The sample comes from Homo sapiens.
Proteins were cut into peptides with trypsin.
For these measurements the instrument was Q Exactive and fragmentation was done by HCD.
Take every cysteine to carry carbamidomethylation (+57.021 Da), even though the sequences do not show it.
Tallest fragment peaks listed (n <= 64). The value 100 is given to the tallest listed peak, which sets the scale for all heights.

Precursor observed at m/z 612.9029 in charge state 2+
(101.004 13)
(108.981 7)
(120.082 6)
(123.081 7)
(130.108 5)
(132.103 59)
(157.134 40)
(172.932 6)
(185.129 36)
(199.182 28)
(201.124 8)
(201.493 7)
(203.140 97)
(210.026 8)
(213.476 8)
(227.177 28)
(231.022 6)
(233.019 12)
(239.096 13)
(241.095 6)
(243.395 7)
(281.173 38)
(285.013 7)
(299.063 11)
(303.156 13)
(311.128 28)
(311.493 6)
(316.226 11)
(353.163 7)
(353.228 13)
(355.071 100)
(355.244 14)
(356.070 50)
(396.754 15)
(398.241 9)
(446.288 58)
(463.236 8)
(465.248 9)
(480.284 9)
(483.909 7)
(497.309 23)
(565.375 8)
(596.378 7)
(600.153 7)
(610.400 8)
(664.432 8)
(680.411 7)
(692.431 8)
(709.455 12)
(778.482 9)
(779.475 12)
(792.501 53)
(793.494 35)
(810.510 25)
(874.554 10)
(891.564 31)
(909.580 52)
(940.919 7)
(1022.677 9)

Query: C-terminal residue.
The residue is leucine or isoleucine (L/I).

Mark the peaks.
y1 +I	132.103
y2 +A	203.140
y3 +L	316.226
b2 +LL	227.177
b4 +GN	398.241
b5 +V	497.309
b6 +L	610.400
b7 +V	709.455
b8 +T	810.510
b9 +V	909.580
b10 +L	1022.677
y2-H2O	185.129
b5-NH3	480.284
b7-NH3	692.431
b8-H2O	792.501
b8-NH3	793.494
b9-H2O	891.564
a2	199.182
int VT	201.124

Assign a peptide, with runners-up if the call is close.
LLGNVLVTVLAI 99%

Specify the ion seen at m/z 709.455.
The identity of the m/z 709.455 peak is b7: the first 7 residues (LLGNVLV), charge 1+.